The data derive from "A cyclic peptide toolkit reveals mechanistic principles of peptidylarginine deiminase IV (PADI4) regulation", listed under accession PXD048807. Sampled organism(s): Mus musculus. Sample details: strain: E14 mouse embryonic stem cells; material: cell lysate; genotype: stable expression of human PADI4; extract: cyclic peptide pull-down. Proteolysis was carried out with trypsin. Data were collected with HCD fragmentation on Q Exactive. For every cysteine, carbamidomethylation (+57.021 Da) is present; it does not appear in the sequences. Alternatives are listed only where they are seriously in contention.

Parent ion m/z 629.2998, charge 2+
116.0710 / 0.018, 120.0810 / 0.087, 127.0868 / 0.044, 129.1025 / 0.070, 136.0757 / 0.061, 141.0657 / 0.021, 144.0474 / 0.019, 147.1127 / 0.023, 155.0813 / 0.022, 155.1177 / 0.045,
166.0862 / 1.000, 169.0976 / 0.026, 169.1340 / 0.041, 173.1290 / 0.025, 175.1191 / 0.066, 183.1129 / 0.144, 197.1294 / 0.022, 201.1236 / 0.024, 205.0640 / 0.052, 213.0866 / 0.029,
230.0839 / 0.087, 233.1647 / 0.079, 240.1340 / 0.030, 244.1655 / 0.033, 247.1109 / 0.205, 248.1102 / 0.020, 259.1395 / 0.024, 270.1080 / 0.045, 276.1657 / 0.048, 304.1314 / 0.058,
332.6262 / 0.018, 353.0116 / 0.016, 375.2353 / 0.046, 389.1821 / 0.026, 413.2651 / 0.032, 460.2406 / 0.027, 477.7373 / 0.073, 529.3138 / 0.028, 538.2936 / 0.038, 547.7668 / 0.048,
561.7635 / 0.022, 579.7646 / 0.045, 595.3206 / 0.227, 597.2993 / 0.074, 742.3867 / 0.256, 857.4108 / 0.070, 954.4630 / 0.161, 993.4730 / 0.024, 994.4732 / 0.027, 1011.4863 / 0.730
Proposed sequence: VM[+15.9949]GPN[+0.9840]FGYVTR (very strong)
Formula: C56H84N14O17S; Mass error: -0.7 ppm; Explained intensity: 62%; Bonds covered: 10 of 10; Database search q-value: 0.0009; Precursor neutral mass: 1256.585 Da
Peak annotations: 175.1191 (y1), 276.1657 (y2), 375.2353 (y3), 538.2936 (y4), 595.3206 (y5), 742.3867 (y6), 857.4108 (y7), 954.4630 (y8), 477.7373 (y8²⁺), 1011.4863 (y9), 579.7646 (y10²⁺), 247.1109 (b2), 304.1314 (b3), 259.1395 (y2-NH3), 993.4730 (y9-H2O), 994.4732 (y9-NH3), 547.7668 (y10-CH4SO²⁺), 183.1129 (b2-CH4SO), 240.1340 (b3-CH4SO), 597.2993 (prec-CH4SO²⁺), 127.0868 (internal GP-CO), 155.0813 (internal GP), 173.1290 (internal VT-CO), 201.1236 (internal VT), 205.0640 (internal M[+15.9949]G), 213.0866 (internal PN[+0.9840]), 270.1080 (internal GPN[+0.9840]), 120.0810 (imm(F)), 136.0757 (imm(Y))